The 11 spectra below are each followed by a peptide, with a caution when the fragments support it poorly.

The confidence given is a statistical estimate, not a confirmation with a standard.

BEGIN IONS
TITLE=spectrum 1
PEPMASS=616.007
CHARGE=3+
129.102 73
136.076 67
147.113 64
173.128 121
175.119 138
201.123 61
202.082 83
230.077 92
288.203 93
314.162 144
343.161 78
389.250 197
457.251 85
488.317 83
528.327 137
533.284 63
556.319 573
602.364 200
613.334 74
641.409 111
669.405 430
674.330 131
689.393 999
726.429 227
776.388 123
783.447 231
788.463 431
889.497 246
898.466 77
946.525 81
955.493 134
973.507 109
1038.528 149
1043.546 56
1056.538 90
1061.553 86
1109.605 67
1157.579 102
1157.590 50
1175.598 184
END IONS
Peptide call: GRGVSVLGGN[+0.9840]GTVSNVTLR picked at isotope +2 (prob. 90%)
PTMs: deamidation on N10
Matched intensity: 84%
Precursor neutral mass: 1844.999 Da (M+2 peak)
Peak labels:
173.128	internal-TV-CO
175.119	y1
201.123	internal-TV
202.082	internal-SN
230.077	internal-GGN[+0.9840]
288.203	y2
343.161	internal-LGGN[+0.9840]
389.250	y3
457.251	b5
488.317	y4
528.327	a6
556.319	b6
602.364	y5
641.409	a7
669.405	b7
689.393	y6
726.429	b8
783.447	b9
788.463	y7
889.497	y8
898.466	b10
946.525	y9
955.493	b11
1038.528	b12-H2O
1043.546	y10-H2O
1056.538	b12
1061.553	y10
1157.590	y12-H2O
1175.598	y12

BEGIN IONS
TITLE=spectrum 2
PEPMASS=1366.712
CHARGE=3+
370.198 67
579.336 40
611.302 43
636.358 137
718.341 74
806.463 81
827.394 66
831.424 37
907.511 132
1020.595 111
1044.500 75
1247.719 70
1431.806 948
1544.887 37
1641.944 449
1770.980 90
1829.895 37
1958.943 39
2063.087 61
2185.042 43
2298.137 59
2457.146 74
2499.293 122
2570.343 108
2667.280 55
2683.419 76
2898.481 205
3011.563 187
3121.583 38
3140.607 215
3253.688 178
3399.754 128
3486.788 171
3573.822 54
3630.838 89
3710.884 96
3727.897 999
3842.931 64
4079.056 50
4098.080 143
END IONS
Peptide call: [+27.9949]-LLDPGSSFLELSQLAGHELYEEPLPSGGIITGIGPIHGR (prob. 75%)
Precursor neutral mass: 4097.114 Da
Peak labels:
370.198	b3
579.336	y5
611.302	b6
636.358	y6
806.463	y8
827.394	b8-H2O
907.511	y9
1020.595	y10
1247.719	y13
1431.806	y15
1544.887	y16
1641.944	y17
1770.980	y18
2063.087	y20
2457.146	b22
2499.293	y24
2570.343	y25
2667.280	b24
2683.419	y26
2898.481	y28
3011.563	y29
3140.607	y30
3253.688	y31
3710.884	y36-H2O

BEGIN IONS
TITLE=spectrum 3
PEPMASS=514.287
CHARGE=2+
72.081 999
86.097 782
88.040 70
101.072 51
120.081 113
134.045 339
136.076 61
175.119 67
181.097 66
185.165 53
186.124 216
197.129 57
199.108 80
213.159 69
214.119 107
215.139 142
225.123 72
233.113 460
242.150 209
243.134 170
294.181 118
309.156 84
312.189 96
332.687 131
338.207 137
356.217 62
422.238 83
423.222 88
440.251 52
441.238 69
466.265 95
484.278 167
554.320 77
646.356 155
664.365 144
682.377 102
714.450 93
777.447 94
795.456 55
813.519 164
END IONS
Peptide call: EIIQPTIVD (prob. 99%)
PTMs: none
Matched intensity: 75%
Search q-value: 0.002
Precursor neutral mass: 1026.559 Da
Termini: one end was not made by the enzyme
Peak labels:
72.081	immonium V
86.097	immonium L/I
88.040	immonium D
101.072	immonium Q
134.045	y1
181.097	internal-PT-H2O
185.165	internal-IV-CO
199.108	internal-PT
213.159	internal-IV
215.139	a2
225.123	b2-H2O
233.113	y2
242.150	internal-IQ
243.134	b2
294.181	internal-PTI-H2O
312.189	internal-PTI
338.207	b3-H2O
356.217	b3
440.251	internal-IQPT
466.265	b4-H2O
484.278	b4
664.365	b6-H2O
682.377	b6
777.447	b7-H2O
795.456	b7

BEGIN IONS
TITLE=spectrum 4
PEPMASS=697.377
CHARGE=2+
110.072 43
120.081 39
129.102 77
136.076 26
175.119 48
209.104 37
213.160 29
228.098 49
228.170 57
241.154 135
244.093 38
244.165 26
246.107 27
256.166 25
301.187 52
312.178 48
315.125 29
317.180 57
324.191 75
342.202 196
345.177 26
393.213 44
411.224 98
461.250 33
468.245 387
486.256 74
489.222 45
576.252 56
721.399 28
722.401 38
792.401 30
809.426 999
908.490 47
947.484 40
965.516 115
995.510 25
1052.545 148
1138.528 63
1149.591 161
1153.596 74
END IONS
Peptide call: [+27.9949]-LVTSGVPATVEHR (prob. 90%)
PTMs: formylation on the N-terminus
Matched intensity: 73%
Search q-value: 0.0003
Precursor neutral mass: 1392.739 Da
Peak labels:
110.072	immonium H
175.119	y1
213.160	a2
228.098	internal-TSG-H2O
241.154	b2
246.107	internal-TSG
312.178	y2
324.191	b3-H2O
342.202	b3
345.177	internal-VTSG
411.224	b4-H2O
468.245	b5-H2O
486.256	b5
792.401	y7-NH3
809.426	y7
908.490	y8
965.516	y9
1052.545	y10
1153.596	y11

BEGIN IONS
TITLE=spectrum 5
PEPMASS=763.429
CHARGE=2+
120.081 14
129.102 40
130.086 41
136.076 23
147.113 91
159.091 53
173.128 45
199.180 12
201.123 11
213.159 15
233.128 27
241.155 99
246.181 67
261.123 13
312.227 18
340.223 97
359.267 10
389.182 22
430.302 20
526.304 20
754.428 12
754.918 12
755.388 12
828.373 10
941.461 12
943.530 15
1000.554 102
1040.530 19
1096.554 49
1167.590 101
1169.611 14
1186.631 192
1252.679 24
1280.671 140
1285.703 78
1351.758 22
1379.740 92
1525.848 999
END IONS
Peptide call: [+27.9949]-LVVWGGNRGEALVK (prob. 85%)
PTMs: formylation on the N-terminus
Matched intensity: 91%
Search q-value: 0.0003
Precursor neutral mass: 1524.843 Da
Peak labels:
129.102	y1-H2O
130.086	y1-NH3
147.113	y1
159.091	immonium W
213.159	a2
241.155	b2
246.181	y2
312.227	a3
340.223	b3
359.267	y3
430.302	y4
526.304	b4
754.428	precursor-H2O^2
754.918	precursor-NH3^2
943.530	y9
1000.554	y10
1096.554	b10
1167.590	b11
1169.611	y11-NH3
1186.631	y11
1252.679	a12
1280.671	b12
1285.703	y12
1379.740	b13
1525.848	precursor

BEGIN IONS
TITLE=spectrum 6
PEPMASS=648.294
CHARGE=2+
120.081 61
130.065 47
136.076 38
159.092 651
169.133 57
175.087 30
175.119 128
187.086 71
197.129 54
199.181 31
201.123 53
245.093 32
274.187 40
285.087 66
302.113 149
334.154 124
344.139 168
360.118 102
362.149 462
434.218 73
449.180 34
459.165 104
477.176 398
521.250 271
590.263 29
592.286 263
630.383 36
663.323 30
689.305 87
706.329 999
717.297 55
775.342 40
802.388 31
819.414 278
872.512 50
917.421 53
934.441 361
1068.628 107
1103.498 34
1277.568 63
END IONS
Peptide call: [+27.9949]-FWDINASC[+57.0215]VR (prob. 85%)
PTMs: formylation on the N-terminus and carbamidomethylation on C8
Matched intensity: 84%
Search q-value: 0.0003
Precursor neutral mass: 1294.573 Da
Peak labels:
120.081	immonium F
159.092	immonium W
175.119	y1
274.187	y2
302.113	internal-WD
334.154	a2
344.139	b2-H2O
362.149	b2
434.218	y3
449.180	a3
459.165	b3-H2O
477.176	b3
521.250	y4
590.263	b4
592.286	y5
689.305	y6-NH3
706.329	y6
775.342	b6
802.388	y7-NH3
819.414	y7
917.421	y8-NH3
934.441	y8
1103.498	y9-NH3

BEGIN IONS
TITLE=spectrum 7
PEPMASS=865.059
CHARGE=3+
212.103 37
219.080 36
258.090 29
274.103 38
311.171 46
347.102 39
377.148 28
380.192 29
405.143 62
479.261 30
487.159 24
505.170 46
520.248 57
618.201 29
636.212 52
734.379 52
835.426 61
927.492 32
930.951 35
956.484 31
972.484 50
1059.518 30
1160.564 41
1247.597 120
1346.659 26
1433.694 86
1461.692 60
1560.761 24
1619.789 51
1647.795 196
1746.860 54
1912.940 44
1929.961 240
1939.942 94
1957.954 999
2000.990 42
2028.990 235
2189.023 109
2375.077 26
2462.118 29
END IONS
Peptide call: MSGEC[+57.0215]APNVSVS[+27.9949]VSTSHTTISGGGSR (prob. 80%) / MSGEC[+57.0215]APNVS[+27.9949]VSVSTSHTTISGGGSR (prob. 10%)
The peaks do not settle the modification site.
Precursor neutral mass: 2592.155 Da
Peak labels for the first candidate:
212.103	internal-PN
219.080	b2
258.090	b3-H2O
274.103	internal-SGE
311.171	internal-PNV
347.102	internal-GEC[+57.0215]
377.148	a4
405.143	b4
520.248	y6
618.201	b6-H2O
636.212	b6
734.379	y8
835.426	y9
930.951	y19^2
972.484	y10
1059.518	y11
1160.564	y12
1247.597	y13
1346.659	y14
1461.692	y15
1560.761	y16
1647.795	y17
1746.860	y18
1939.942	y20-H2O
1957.954	y20
2028.990	y21
2189.023	y22
2375.077	y24
2462.118	y25

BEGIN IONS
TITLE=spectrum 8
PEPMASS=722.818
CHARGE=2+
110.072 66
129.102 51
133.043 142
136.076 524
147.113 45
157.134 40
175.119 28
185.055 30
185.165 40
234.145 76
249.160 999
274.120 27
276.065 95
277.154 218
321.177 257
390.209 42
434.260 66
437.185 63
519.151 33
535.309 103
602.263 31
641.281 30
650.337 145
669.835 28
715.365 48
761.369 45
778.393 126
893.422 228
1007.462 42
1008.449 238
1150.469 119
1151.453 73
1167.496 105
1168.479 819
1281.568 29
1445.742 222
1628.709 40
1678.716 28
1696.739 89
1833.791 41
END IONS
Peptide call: YIC[+57.0215]DN[+0.9840]QDTISSK (prob. 98%)
PTMs: carbamidomethylation on C3 and deamidation on N5
Matched intensity: 83%
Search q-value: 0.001
Precursor neutral mass: 1443.621 Da
Peak labels:
129.102	y1-H2O
133.043	immonium C(cam)
136.076	immonium Y
147.113	y1
234.145	y2
249.160	a2
274.120	internal-IC[+57.0215]
276.065	internal-C[+57.0215]D
277.154	b2
321.177	y3
434.260	y4
437.185	b3
519.151	internal-C[+57.0215]DN[+0.9840]Q
535.309	y5
641.281	y11^2
650.337	y6
761.369	y7-NH3
778.393	y7
893.422	y8
1008.449	y9
1150.469	y10-H2O
1151.453	y10-NH3
1168.479	y10
1281.568	y11

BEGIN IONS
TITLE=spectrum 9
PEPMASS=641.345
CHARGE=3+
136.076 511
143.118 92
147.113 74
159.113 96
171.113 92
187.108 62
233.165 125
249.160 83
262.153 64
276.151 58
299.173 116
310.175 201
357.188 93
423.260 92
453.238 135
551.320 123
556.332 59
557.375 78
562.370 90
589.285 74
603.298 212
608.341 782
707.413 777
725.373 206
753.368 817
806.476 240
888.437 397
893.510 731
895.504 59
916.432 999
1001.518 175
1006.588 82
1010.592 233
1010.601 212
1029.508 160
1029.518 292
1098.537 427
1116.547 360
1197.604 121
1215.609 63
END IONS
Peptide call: AERPPW[+15.9949]YLSVVGGALYK (prob. 70%)
Precursor neutral mass: 1921.013 Da
Peak labels:
136.076	immonium Y
147.113	y1
159.113	internal-SV-CO
187.108	internal-SV
276.151	b5^2
299.173	internal-GGAL
310.175	y2
357.188	b3
423.260	y3
551.320	y5
608.341	y6
707.413	y7
725.373	a6
753.368	b6
806.476	y8
888.437	a7
893.510	y9
916.432	b7
1001.518	a8
1006.588	y10
1029.518	b8
1098.537	b9-H2O
1116.547	b9
1197.604	b10-H2O
1215.609	b10

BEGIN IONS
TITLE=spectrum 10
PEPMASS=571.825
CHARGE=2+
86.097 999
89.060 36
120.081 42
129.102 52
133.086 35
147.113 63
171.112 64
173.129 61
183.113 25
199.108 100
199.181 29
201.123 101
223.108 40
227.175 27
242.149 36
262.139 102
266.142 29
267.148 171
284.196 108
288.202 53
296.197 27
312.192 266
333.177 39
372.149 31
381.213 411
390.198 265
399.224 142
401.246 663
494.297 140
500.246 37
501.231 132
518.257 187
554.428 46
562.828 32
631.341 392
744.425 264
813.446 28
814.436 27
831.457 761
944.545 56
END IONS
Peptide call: [+27.9949]-GLLSLLQGADK (prob. 90%)
PTMs: formylation on the N-terminus
Matched intensity: 81%
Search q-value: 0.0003
Precursor neutral mass: 1141.635 Da
Peak labels:
86.097	immonium L/I
129.102	y1-H2O
147.113	y1
171.112	a2
173.129	internal-LS-CO
183.113	internal-LS-H2O
199.108	b2
199.181	internal-LL-CO
201.123	internal-LS
227.175	internal-LL
242.149	internal-LQ
262.139	y2
284.196	a3
312.192	b3
333.177	y3
372.149	internal-QGAD
381.213	b4-H2O
390.198	y4
399.224	b4
494.297	b5-H2O
500.246	y5-H2O
501.231	y5-NH3
518.257	y5
631.341	y6
744.425	y7
813.446	y8-H2O
814.436	y8-NH3
831.457	y8
944.545	y9

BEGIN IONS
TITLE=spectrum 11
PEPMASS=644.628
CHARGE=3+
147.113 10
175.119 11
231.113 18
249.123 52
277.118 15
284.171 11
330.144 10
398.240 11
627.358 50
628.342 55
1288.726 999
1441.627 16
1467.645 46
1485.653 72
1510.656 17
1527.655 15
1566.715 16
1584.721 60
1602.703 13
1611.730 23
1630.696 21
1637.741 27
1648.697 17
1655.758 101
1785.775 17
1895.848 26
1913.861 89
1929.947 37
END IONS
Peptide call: EFAVGNVETHFIEHHK + a calcium ion in place of two protons (+37.947 Da) (site open) (prob. 40%)
Precursor neutral mass: 1930.862 Da
Peak labels:
147.113	y1
249.123	a2
277.118	b2
284.171	y2
330.144	b3-H2O
1467.645	y12-H2O
1485.653	y12
1566.715	y13-H2O
1584.721	y13
1630.696	b14-H2O
1637.741	y14-H2O
1648.697	b14
1655.758	y14
1785.775	b15

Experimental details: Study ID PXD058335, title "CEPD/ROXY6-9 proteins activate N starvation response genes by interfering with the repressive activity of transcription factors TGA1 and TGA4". The sample is from Arabidopsis thaliana. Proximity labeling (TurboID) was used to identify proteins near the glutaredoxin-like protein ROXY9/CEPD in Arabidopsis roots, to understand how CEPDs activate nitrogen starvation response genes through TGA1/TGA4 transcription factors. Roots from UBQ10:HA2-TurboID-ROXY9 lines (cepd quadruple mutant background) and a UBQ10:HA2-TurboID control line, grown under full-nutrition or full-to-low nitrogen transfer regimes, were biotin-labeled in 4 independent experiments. The peptides come from proteins digested with trypsin. MS/MS acquired on Q Exactive HF. Fragments with a clear isotope pattern were recalculated as singly charged ions.